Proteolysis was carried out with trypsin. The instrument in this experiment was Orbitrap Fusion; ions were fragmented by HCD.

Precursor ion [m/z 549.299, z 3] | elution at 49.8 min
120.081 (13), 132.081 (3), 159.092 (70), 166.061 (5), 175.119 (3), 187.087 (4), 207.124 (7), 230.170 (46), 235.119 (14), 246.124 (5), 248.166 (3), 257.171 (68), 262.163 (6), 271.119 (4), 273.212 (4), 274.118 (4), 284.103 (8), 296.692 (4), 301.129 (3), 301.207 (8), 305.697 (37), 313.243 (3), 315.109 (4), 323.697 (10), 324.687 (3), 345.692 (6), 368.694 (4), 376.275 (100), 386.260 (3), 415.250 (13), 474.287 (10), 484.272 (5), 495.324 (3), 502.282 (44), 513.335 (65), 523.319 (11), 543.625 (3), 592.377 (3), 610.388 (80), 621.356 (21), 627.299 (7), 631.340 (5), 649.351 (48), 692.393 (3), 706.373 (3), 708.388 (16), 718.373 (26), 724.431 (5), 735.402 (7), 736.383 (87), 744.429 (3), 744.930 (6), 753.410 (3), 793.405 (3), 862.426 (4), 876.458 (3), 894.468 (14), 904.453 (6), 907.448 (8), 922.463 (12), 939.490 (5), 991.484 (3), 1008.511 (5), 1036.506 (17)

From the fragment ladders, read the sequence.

The precursor ion at m/z 549.299 carries charge 3+, so its neutral mass is 1644.875 Da.

y-ion ladder, read starting at the C-terminus, from H2O plus a proton (19.018):
y1 376.275: +357.257 = K(+229.16)
y2 513.335: +137.060 = H
y3 610.388: +97.053 = P
y4 724.431: +114.043 = N
Mass difference, last y ion to MH+: 921.45 = an unread stretch

The b ions, taken from the N-terminus, build up from a proton (1.007):
b1 301.207: +300.200 = A with the terminal +229.16
b2 415.250: +114.043 = N
b3 502.282: +87.032 = S
b4 649.351: +147.069 = F
b5 736.383: +87.032 = S
b6 922.463: +186.080 = W
b7 1036.506: +114.043 = N
What is left from the last b ion to MH+ less water: 591.37 = an unread stretch

The peptide assignment is [TMT6plex]-ANSFSWNPHK[TMT6plex], for which the calculated mass is 1644.878 Da.

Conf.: 99%
Peaks accounted for: 376.275 y_1, 513.335 y_2, 257.171 y_2++, 610.388 y_3, 305.697 y_3++, 724.431 y_4, 301.207 b_1, 415.250 b_2, 502.282 b_3, 649.351 b_4, 736.383 b_5, 922.463 b_6, 1036.506 b_7, 495.324 y_2-H2O, 592.377 y_3-H2O, 484.272 b_3-H2O, 631.340 b_4-H2O, 718.373 b_5-H2O, 904.453 b_6-H2O, 627.299 b_9-NH3++, 273.212 a_1, 474.287 a_3, 621.356 a_4, 708.388 a_5, 894.468 a_6, 1008.511 a_7, 543.625 precursor-NH3+++, 207.124 internal-PH-CO, 235.119 internal-PH, 246.124 internal-SW-CO, 274.118 internal-SW, 301.129 internal-WN, 120.081 immonium F, 159.092 immonium W, 230.170 cleaved tag